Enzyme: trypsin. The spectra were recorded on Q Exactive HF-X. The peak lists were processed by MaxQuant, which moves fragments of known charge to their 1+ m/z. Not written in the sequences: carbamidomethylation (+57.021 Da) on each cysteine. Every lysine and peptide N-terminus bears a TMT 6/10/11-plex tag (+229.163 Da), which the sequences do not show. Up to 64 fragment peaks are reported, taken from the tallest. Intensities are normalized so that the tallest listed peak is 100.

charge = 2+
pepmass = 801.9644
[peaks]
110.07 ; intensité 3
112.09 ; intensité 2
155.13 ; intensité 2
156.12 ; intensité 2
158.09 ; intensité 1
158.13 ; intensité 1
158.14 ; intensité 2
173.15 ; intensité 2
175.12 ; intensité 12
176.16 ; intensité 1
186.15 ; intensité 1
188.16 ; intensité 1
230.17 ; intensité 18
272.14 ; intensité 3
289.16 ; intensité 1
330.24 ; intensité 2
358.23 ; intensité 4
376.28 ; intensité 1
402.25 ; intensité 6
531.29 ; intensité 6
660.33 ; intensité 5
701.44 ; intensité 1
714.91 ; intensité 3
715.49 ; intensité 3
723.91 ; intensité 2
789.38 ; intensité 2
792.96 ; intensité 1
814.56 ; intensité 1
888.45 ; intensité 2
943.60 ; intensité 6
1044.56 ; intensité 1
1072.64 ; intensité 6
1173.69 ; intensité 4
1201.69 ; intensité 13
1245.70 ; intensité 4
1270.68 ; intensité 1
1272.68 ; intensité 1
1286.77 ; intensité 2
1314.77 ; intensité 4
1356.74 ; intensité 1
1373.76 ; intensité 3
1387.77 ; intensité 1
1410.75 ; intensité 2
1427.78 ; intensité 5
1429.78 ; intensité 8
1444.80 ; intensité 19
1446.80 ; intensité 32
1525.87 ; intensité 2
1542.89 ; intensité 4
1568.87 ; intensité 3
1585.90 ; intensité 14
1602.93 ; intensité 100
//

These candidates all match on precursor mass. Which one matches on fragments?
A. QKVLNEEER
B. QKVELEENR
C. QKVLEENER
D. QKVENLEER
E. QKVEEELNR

Answer: E
Tally of matched b and y ions: 8 for A, 12 for B, 8 for C, 10 for D and 16 for E.

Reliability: 99%
Explained peaks:
m/z 112.09: Imm-R-NH3
m/z 158.09: y1-NH3
m/z 175.12: y1
m/z 230.17: tag ion
m/z 272.14: y2-NH3
m/z 289.16: y2
m/z 330.24: a1
m/z 358.23: b1
m/z 402.25: y3
m/z 531.29: y4
m/z 660.33: y5
m/z 714.91: b8²⁺
m/z 715.49: b2
m/z 789.38: y6
m/z 792.96: prec-H2O²⁺
m/z 814.56: b3
m/z 888.45: y7
m/z 943.60: b4
m/z 1072.64: b5
m/z 1173.69: a6
m/z 1201.69: b6
m/z 1245.70: y8
m/z 1286.77: a7
m/z 1314.77: b7
m/z 1602.93: prec